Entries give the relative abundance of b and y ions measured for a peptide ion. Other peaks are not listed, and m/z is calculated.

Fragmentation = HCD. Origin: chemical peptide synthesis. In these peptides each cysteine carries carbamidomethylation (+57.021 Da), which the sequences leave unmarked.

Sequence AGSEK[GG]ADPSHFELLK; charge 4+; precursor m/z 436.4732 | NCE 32
129.066  1999 <b2>
147.113  3601 <y1>
216.098  600 <b3>
260.197  1300 <y2>
324.183  400 <y8(3+)>
345.140  200 <b4>
373.281  900 <y3>
386.205  100 <y10(3+)>
393.729  2600 <y6(2+)>
437.245  1500 <y7(2+)>
466.917  100 <y11(3+)>
485.771  9999 <y8(2+)>
502.324  900 <y4>
538.942  400 <y13(3+)>
543.285  1400 <y9(2+)>
578.803  1700 <y10(2+)>
587.278  400 <b5>
649.392  3000 <y5>
699.872  500 <y11(2+)>
773.342  100 <b7>
786.451  1999 <y6>
873.483  1500 <y7>
970.536  1500 <y8>
1085.563  400 <y9>
1156.600  200 <y10>

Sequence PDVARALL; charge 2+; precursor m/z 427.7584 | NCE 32
132.102  700 <y1>
213.087  2600 <b2>
270.150  600 <b5(2+)>
305.669  700 <b6(2+)>
312.155  300 <b3>
362.211  200 <b7(2+)>
472.324  500 <y4>
539.294  300 <b5>
543.361  2600 <y5>
610.331  600 <b6>
642.430  5497 <y6>
723.415  400 <b7>
757.457  9999 <y7>

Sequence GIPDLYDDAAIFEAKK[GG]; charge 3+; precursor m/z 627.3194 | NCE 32
171.113  1000 <b2>
261.156  400 <y1>
368.703  1200 <y5(2+)>
389.251  1700 <y2>
425.245  400 <y6(2+)>
460.288  3501 <y3>
589.330  4099 <y4>
692.841  100 <y11(2+)>
736.399  9999 <y5>
749.383  100 <y12(2+)>
849.483  2600 <y6>
855.423  1300 <y14(2+)>
920.520  1300 <y7>
991.557  600 <y8>
1106.584  600 <y9>
1221.611  1100 <y10>
1384.674  600 <y11>
1497.758  200 <y12>
1612.785  100 <y13>

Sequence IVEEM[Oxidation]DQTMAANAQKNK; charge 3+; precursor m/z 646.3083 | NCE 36
147.113  1700 <y1>
213.160  7797 <b2>
261.156  5400 <y2>
342.202  600 <b3>
351.698  400 <y6(2+)>
387.217  300 <y7(2+)>
389.251  4399 <y3>
422.735  500 <y8(2+)>
471.245  300 <b4>
517.309  2500 <y4>
538.779  1300 <y10(2+)>
588.346  3401 <y5>
602.809  400 <y11(2+)>
660.322  1200 <y12(2+)>
702.389  4499 <y6>
733.307  400 <b6>
733.840  1500 <y13(2+)>
773.426  7402 <y7>
798.361  1700 <y14(2+)>
844.464  9999 <y8>
861.366  400 <b7>
862.883  1899 <y15(2+)>
912.417  1100 <y16(2+)>
975.504  6899 <y9>
1076.552  6699 <y10>
1204.610  1600 <y11>
1319.637  1999 <y12>

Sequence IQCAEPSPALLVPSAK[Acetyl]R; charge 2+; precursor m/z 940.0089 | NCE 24
175.119  200 <y1>
242.150  900 <b2>
345.224  100 <y2>
402.181  800 <b3>
473.218  700 <b4>
600.346  6298 <y5>
602.260  2800 <b5>
639.382  700 <y12(2+)>
699.415  1400 <y6>
703.904  200 <y13(2+)>
786.345  500 <b7>
812.499  700 <y7>
819.438  1000 <y15(2+)>
883.467  400 <y16(2+)>
925.583  400 <y8>
954.435  200 <b9>
1067.519  500 <b10>
1093.673  1800 <y10>
1180.603  700 <b11>
1277.758  9999 <y12>
1279.672  2300 <b12>
1406.800  1000 <y13>
1477.837  700 <y14>
1637.868  600 <y15>

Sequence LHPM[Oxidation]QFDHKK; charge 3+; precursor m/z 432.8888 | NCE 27
147.113  1600 <y1>
206.637  600 <y3(2+)>
251.150  7299 <b2>
275.208  800 <y2>
312.152  200 <b5(2+)>
337.685  200 <y5(2+)>
412.267  1300 <y3>
475.232  400 <y7(2+)>
495.238  200 <b4>
523.758  9999 <y8(2+)>
527.294  600 <y4>
575.777  300 <b9(2+)>
592.287  700 <y9(2+)>
623.297  200 <b5>
674.362  500 <y5>
802.421  700 <y6>
949.456  200 <y7>

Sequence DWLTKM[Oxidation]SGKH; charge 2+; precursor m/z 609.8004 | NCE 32
156.077  9999 <y1>
284.172  100 <y2>
302.114  2500 <b2>
396.191  200 <b6(2+)>
402.705  200 <y7(2+)>
415.198  500 <b3>
428.225  300 <y4>
459.247  600 <y8(2+)>
516.245  400 <b4>
532.266  200 <b9(2+)>
552.287  700 <y9(2+)>
575.261  500 <y5>
703.356  500 <y6>
791.376  100 <b6>
804.403  1100 <y7>
878.408  100 <b7>
917.487  600 <y8>
1063.524  400 <b9>

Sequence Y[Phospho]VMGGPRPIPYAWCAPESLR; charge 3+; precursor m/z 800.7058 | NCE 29
175.119  1000 <y1>
301.169  1700 <y5(2+)>
336.687  500 <y6(2+)>
343.105  2800 <b2>
375.235  900 <y3>
416.703  600 <y7(2+)>
474.146  700 <b3>
504.278  500 <y4>
509.742  1000 <y8(2+)>
574.770  1400 <b10(2+)>
601.330  9999 <y5>
656.301  1100 <b11(2+)>
672.367  9198 <y6>
675.319  2700 <y11(2+)>
691.820  3100 <b12(2+)>
784.860  1100 <b13(2+)>
832.398  9901 <y7>
841.343  1400 <b7>
864.875  1200 <b14(2+)>
900.393  700 <b15(2+)>
906.964  700 <y15(2+)>
935.475  1500 <y16(2+)>
948.920  1700 <b16(2+)>
963.986  3200 <y17(2+)>
1018.477  6498 <y8>
1029.506  4099 <y18(2+)>
1051.479  7499 <b9>
1089.515  2600 <y9>
1252.578  900 <y10>
1311.596  1500 <b11>
1349.631  900 <y11>
1382.633  4499 <b12>